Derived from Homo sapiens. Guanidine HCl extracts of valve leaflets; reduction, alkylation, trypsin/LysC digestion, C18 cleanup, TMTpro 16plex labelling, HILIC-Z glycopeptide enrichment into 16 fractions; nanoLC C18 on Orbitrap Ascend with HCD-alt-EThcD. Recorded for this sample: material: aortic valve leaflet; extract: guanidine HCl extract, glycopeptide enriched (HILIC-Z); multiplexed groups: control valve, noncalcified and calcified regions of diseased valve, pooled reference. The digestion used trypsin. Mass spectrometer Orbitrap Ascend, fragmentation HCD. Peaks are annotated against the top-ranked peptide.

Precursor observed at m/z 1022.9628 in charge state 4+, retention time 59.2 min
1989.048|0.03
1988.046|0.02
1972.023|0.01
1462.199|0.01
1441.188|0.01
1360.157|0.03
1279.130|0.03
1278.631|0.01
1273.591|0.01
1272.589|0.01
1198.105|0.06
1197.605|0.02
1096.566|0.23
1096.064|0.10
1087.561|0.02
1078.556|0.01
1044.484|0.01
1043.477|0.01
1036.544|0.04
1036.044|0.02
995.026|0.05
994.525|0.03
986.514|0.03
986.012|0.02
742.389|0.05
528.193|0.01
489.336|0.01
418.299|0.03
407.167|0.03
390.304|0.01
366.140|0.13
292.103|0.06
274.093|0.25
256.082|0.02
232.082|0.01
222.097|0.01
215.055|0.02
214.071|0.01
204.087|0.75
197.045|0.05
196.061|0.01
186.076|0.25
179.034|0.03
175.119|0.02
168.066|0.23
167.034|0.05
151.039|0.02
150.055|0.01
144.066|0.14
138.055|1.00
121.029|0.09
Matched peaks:
ox HexNAc fragment: 138.055
ox HexNAc fragment: 144.066
ox HexNAc-2H2O: 168.066
y(1): 175.119
ox HexNAc-H2O: 186.076
ox HexNAc: 204.087
ox NeuAc-H2O: 274.093
ox NeuAc: 292.103
ox HexHexNAc: 366.140
a(1): 390.304
b(1): 418.299
b(2): 489.336
ox Hex2HexNAc: 528.193
y(5): 742.389
Y0++: 994.525
Y0++ isotope: 995.026
y(8): 1043.477
y(8) isotope: 1044.484
Y1++: 1096.064
Y1++ isotope: 1096.566
Y2++: 1197.605
y(10): 1272.589
y(10) isotope: 1273.591
Y3++: 1278.631
Y0: 1988.046
Y0 isotope: 1989.048
Candidates:
  [TMTpro]-LANLTQGEDQYYLR carrying about 2101 Da of N-glycan of unsettled composition 0.90